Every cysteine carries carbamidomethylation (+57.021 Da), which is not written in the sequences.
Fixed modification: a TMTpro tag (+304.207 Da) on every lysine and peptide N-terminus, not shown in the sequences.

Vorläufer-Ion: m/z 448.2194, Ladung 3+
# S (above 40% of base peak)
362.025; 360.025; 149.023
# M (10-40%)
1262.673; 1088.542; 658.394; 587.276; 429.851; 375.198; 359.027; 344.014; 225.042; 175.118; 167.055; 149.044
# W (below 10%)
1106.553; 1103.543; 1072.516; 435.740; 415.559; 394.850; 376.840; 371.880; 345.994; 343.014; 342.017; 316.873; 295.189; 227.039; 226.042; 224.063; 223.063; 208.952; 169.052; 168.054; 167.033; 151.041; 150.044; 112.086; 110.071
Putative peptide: QRS(+79.97)PDAER (0.90)
Modified residues: phosphorylation on S3; Molecular formula: C45[13C]7H89N16[15N]2O21P; Monoisotopic mass: 1341.6363 Da; Precursor mass error: +0.1 ppm; Intensity explained: 14%; Protein's organism: Mus musculus; Precursor neutral mass: 1341.636 Da; Stretches of unproven order: Q1-R2, P4-D5, A6-E7
Peak identities:
175.118	y1
587.276	y5
375.198	y3
658.394	b3-H3PO4
415.559	precursor-H3PO4+++
295.189	b2++
112.086	imm(R-NH3)
435.740	b5-H3PO4++

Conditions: The sample material stems from Mus musculus. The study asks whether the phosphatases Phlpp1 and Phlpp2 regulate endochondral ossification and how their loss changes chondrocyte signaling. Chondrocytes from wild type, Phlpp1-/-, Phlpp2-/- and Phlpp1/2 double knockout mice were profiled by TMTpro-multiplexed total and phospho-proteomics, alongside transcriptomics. Sample details: material: chondrocytes; extract: phosphopeptide enriched (Fe-NTA); fraction: 05. Digest: trypsin. The instrument used was Orbitrap Fusion Lumos.